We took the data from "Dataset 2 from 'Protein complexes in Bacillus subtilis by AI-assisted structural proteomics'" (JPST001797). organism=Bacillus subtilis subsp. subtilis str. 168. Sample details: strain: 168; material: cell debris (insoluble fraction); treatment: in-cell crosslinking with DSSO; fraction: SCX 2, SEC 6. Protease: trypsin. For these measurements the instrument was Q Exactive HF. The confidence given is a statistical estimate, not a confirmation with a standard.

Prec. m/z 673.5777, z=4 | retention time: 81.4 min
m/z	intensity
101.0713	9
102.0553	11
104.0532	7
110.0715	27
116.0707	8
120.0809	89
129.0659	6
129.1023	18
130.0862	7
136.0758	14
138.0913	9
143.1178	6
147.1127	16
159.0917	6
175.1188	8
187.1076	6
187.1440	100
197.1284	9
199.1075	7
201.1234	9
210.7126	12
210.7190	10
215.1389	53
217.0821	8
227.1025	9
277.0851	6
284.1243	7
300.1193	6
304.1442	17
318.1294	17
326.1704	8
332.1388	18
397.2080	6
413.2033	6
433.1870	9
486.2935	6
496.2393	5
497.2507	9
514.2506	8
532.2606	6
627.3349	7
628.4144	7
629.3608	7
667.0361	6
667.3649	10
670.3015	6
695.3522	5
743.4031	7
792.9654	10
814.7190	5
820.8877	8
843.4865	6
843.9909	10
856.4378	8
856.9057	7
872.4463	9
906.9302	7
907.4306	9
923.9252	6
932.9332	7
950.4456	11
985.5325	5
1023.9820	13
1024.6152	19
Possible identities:
1) TITDTLFSTAMETFM(+15.99)LENPDAAKK: weak, 55%
2) TITDTLFSTAM(+15.99)ETFMLENPDAAKK: very weak, 35%
Localization is not certain.
Source protein: DNA gyrase subunit B (gyrB, P05652)
Position in protein: 351-374
Taxon: Bacillus subtilis
Precursor neutral mass: 2690.282 Da
Peak assignments for the first candidate:
101.0713	9	n/a
102.0553	11	immonium E
104.0532	7	immonium M
110.0715	27	n/a
116.0707	8	n/a
120.0809	89	immonium F
129.0659	6	n/a
129.1023	18	y1-H2O+
130.0862	7	y1-NH3+
136.0758	14	n/a
138.0913	9	n/a
143.1178	6	n/a
147.1127	16	y1+
159.0917	6	n/a
175.1188	8	n/a
187.1076	6	n/a
187.1440	100	a2+
197.1284	9	b2-H2O+
199.1075	7	n/a
201.1234	9	n/a
210.7126	12	n/a
210.7190	10	n/a
215.1389	53	b2+
217.0821	8	int TD
227.1025	9	n/a
277.0851	6	n/a
284.1243	7	int PDA
300.1193	6	int TDT-H2O
304.1442	17	n/a
318.1294	17	int TDT
326.1704	8	n/a
332.1388	18	n/a
397.2080	6	n/a
413.2033	6	b4-H2O+
433.1870	9	n/a
486.2935	6	n/a
496.2393	5	n/a
497.2507	9	n/a
514.2506	8	b5-H2O+
532.2606	6	b5+
627.3349	7	b6-H2O+
628.4144	7	n/a
629.3608	7	y6+
667.0361	6	n/a
667.3649	10	n/a
670.3015	6	n/a
695.3522	5	n/a
743.4031	7	y7+
792.9654	10	n/a
814.7190	5	n/a
820.8877	8	y14++
843.4865	6	n/a
843.9909	10	n/a
856.4378	8	n/a
856.9057	7	n/a
872.4463	9	y8+
906.9302	7	y16++
907.4306	9	y16++ M+1
923.9252	6	n/a
932.9332	7	n/a
950.4456	11	y17++
985.5325	5	y9+
1023.9820	13	y18++
1024.6152	19	n/a